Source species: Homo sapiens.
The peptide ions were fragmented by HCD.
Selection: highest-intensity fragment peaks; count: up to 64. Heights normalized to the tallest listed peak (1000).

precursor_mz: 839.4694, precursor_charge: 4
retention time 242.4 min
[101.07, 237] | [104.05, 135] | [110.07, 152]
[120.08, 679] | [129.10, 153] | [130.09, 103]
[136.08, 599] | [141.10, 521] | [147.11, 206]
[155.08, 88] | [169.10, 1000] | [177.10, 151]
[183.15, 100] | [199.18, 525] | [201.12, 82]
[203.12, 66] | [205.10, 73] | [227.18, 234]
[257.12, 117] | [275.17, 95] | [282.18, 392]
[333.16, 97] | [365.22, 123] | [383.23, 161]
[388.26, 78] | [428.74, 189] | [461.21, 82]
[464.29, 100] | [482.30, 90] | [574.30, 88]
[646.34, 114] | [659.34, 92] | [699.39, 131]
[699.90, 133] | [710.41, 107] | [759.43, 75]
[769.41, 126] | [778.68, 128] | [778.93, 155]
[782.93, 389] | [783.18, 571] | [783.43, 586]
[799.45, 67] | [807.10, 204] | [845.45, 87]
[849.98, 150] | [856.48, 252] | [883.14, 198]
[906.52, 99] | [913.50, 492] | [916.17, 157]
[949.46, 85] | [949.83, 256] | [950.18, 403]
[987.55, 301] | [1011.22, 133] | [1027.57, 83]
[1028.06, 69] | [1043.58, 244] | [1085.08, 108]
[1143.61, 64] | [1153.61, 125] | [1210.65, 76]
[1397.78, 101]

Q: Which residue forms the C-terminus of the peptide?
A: K = lysine.

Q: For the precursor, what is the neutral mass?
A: Take the m/z, subtract 1.00728, multiply what remains by 4, and you get 3353.848 Da.

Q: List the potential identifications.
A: LLPALTVLDIHDNQLTSLPSAIRELENLQK
Match probability: 99%
Competing matches: none found

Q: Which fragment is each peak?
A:
783.43  y28 4+ 13C2
783.18  y28 4+ 13C
199.18  a2
282.18  int(LPA)
782.93  y28 4+
987.55  y26 3+
1043.58  y28 3+
101.07  imm(Q)
227.18  b2
147.11  y1
807.10  y21 3+
883.14  y23 3+
383.23  int(PALT)
916.17  y24 3+
129.10  y1-H2O
110.07  imm(H)
849.98  y15 2+
1011.22  y27 3+
699.90  b13-NH3 2+
699.39  y12 2+
769.41  y20 3+
1153.61  y20 2+
1085.08  y19 2+
130.09  y1-NH3
1397.78  y12
906.52  y16 2+
275.17  y2
482.30  int(PALTV)
845.45  y22 3+
1027.57  y18 2+
388.26  y3
799.45  y14 2+